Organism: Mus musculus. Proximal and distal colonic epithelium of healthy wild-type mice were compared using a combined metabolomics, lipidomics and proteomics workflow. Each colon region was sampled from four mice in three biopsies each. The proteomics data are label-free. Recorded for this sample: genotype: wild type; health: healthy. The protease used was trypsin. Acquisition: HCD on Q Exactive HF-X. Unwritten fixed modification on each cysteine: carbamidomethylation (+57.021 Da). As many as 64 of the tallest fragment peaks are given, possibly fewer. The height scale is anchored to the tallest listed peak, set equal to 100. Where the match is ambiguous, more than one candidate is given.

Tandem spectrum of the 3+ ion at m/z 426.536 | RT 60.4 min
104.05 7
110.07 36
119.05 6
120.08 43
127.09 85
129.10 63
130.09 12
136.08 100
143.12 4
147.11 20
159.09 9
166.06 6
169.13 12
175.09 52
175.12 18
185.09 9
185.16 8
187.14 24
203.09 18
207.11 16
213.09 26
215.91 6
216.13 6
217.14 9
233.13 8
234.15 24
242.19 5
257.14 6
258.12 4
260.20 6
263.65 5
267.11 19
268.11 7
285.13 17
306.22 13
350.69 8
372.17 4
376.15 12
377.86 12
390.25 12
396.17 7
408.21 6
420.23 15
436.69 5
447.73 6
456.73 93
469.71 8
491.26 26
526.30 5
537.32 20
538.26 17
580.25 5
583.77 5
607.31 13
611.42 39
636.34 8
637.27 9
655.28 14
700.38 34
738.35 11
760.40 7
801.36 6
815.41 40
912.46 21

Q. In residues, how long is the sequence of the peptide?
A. Residue count: 10.

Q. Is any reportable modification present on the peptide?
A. No, none to report.

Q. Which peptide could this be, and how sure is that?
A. AMYPDYFSKR
Certainty: 0.99
Alternative assignments: -

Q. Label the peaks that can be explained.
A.
mz,ion
104.05,imm(M)
120.08,imm(F)
136.08,imm(Y)
175.09,a2
175.12,y1
185.09,int(PD-CO)
203.09,b2
213.09,int(PD)
216.13,int(SK)
350.69,y5++
376.15,int(YPD)
390.25,y3
408.21,y6++
447.73,y7-H2O++
456.73,y7++
537.32,y4
700.38,y5
815.41,y6
912.46,y7

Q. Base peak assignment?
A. Assignment for m/z 136.08: imm(Y), i.e. the immonium ion of tyrosine.

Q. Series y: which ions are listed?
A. y1, y3, y4, y5, y6 and y7.